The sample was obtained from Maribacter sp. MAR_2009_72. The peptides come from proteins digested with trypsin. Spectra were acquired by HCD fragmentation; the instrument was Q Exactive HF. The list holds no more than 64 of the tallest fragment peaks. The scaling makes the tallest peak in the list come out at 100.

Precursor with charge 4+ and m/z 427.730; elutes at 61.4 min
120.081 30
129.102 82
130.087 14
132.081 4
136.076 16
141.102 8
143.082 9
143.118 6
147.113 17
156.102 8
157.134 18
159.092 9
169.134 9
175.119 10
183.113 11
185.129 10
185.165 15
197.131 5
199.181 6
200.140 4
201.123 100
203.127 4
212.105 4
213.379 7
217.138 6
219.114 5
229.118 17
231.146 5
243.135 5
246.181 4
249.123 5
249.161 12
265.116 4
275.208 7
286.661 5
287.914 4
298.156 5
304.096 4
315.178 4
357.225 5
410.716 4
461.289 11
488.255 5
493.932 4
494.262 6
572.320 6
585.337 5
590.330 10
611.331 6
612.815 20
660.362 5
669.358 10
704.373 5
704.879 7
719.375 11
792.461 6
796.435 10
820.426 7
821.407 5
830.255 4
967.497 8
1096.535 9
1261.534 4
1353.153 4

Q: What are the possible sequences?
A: DLAAIKEFTEEWKK, probability 99%

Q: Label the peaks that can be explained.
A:
- y1+, 147.11
- y2+, 275.21
- y3+, 461.29
- y3++, 231.15
- y4+, 590.33
- y5+, 719.38
- y6+, 820.43
- y6++, 410.72
- y7+, 967.50
- y8+, 1096.54
- y9++, 612.82
- y10++, 669.36
- y11++, 704.88
- y12+++, 493.93
- b2+, 229.12
- y1-H2O+, 129.10
- y1-NH3+, 130.09
- y4-H2O+, 572.32
- y4-H2O++, 286.66
- y10-H2O++, 660.36
- a2+, 201.12
- int AA, 143.08
- int LA-CO, 157.13
- int LA, 185.13
- int FT, 249.12
- Imm-F, 120.08
- Imm-W, 159.09
- y12+++ isotope, 494.26

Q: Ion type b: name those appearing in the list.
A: b2.

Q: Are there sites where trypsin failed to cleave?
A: 2, C-terminal to K6 and K13.

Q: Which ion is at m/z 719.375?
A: At m/z 719.375: y5+, corresponding to the last 5 residues (EEWKK), charge 1+.